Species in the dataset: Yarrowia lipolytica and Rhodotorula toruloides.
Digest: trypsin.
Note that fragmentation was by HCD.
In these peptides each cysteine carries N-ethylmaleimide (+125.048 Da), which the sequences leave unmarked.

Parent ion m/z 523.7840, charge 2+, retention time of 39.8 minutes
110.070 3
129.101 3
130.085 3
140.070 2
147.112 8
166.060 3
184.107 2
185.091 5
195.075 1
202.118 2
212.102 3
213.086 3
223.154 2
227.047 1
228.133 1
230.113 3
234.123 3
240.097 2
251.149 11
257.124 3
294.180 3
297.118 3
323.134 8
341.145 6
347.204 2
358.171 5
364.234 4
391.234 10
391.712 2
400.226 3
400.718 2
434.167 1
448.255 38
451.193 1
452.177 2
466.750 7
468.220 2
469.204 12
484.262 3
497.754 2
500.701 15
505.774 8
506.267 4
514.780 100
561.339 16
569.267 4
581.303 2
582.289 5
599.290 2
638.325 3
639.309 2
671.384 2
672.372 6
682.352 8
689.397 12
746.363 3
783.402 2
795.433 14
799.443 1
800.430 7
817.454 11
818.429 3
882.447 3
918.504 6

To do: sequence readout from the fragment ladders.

Neutral precursor mass: 1045.553 Da, from m/z 523.7840 at charge 2+.

Series: y; read from: C-terminus; start: water plus a proton (19.018):
y1 147.112: +128.094 = K
y2 294.180: +147.068 = F
y3 391.234: +97.054 = P
y4 448.255: +57.021 = G
y5 561.339: +113.084 = L/I
y6 689.397: +128.058 = Q
y7 817.454: +128.057 = Q
y8 918.504: +101.050 = T
From the final y ion to the whole peptide (MH+): 128.06 = Q

b ladder, read from the N-terminal end, beginning with a proton (1.007):
b2 230.113: +229.106 = a gap consistent with Q + T
b3 358.171: +128.058 = Q

The sequence assigned to this spectrum is QTQQLGPFK, and its computed mass is 1045.556 Da. Caveat: nothing in these steps tells L from I.

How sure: very high, 99%
Peak assignments:
129.101,y1-H2O
130.085,y1-NH3
147.112,y1
202.118,a2
212.102,b2-H2O
213.086,b2-NH3
230.113,b2
257.124,internal-QQ
294.180,y2
341.145,b3-NH3
358.171,b3
391.234,y3
400.718,y7-NH3^2
448.255,y4
468.220,b4-H2O
469.204,b4-NH3
514.780,prec-H2O^2
561.339,y5
581.303,b5-H2O
582.289,b5-NH3
638.325,b6-H2O
639.309,b6-NH3
672.372,y6-NH3
689.397,y6
800.430,y7-NH3
817.454,y7
882.447,b8-H2O
918.504,y8